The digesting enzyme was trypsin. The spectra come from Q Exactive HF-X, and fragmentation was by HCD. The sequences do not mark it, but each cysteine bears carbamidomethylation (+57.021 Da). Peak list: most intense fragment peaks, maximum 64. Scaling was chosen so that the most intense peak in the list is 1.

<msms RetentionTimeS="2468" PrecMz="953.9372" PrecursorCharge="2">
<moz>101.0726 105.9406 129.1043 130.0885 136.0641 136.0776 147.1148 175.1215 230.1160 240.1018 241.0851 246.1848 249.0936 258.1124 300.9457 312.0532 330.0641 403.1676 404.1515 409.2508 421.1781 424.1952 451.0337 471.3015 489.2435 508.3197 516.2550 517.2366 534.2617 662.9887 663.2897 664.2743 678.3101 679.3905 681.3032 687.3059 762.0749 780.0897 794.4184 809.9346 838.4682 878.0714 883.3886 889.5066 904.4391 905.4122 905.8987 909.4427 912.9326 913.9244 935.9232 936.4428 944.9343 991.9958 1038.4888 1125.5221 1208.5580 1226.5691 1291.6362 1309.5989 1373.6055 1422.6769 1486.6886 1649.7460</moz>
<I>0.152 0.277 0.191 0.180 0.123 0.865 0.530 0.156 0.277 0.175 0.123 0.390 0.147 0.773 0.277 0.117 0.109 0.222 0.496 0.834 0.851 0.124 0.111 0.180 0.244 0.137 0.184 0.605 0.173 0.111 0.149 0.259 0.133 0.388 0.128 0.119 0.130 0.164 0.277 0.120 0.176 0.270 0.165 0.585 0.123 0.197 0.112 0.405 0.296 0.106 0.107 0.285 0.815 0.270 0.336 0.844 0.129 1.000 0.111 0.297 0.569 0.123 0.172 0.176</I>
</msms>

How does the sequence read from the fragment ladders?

The precursor is at m/z 953.9372, its charge is 2+, and its neutral mass is 1905.860 Da.

y-ion series, C-terminus onward, starting at 19.018 (water plus a proton):
y1 147.1148: +128.0970 = K
y2 246.1848: +99.0700 = V
y3 409.2508: +163.0660 = Y
y4 508.3197: +99.0689 = V
y6 679.3905: +171.0708 = maybe G + N; order not shown
y7 794.4184: +115.0279 = D
y8 909.4427: +115.0243 = D
y9 1038.4888: +129.0461 = E
y10 1125.5221: +87.0333 = S
y11 1226.5691: +101.0470 = T
y12 1373.6055: +147.0364 = M(+15.99)
y13 1486.6886: +113.0831 = L/I
y14 1649.7460: +163.0574 = Y
Delta (MH+ - last y): 257.12 = maybe A + W, or E + K, or E + Q; order not shown

The b series is read from the N-terminus and starts from a proton (1.007):
b2 258.1124: +257.1051 = maybe A + W, or E + Q; order not shown
b3 421.1781: +163.0657 = Y
b4 534.2617: +113.0836 = L/I
b5 681.3032: +147.0415 = M(+15.99)

That gives <257.1051>YLM[Oxidation]TSEDD<171.0708>VYVK; these steps do not settle the rest. Each L may be isoleucine.

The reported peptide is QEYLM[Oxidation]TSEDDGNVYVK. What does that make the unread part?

QE accounts for the 257.1051 gap (calc. 257.101).
GN accounts for the 171.0708 gap (calc. 171.064).
Its calculated mass is 1905.830 Da, and the precursor gives 1905.860.

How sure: 99%
Assigned peaks: 147.1148 = y1 +K | 246.1848 = y2 +V | 409.2508 = y3 +Y | 508.3197 = y4 +V | 679.3905 = y6 +GN | 794.4184 = y7 +D | 909.4427 = y8 +D | 1038.4888 = y9 +E | 1125.5221 = y10 +S | 1226.5691 = y11 +T | 1373.6055 = y12 +M[Oxidation] | 687.3059 = y12²⁺ | 1486.6886 = y13 +L | 1649.7460 = y14 +Y | 258.1124 = b2 +QE | 421.1781 = b3 +Y | 534.2617 = b4 +L | 681.3032 = b5 +M[Oxidation] | 129.1043 = y1-H2O | 130.0885 = y1-NH3 | 1208.5580 = y11-H2O | 240.1018 = b2-H2O | 241.0851 = b2-NH3 | 403.1676 = b3-H2O | 404.1515 = b3-NH3 | 516.2550 = b4-H2O | 517.2366 = b4-NH3 | 663.2897 = b5-H2O | 664.2743 = b5-NH3 | 101.0726 = a1 | 230.1160 = a2 | 944.9343 = p-H2O²⁺ | 249.0936 = internal M[Oxidation]T | 424.1952 = internal YLM[Oxidation] | 136.0776 = imm Y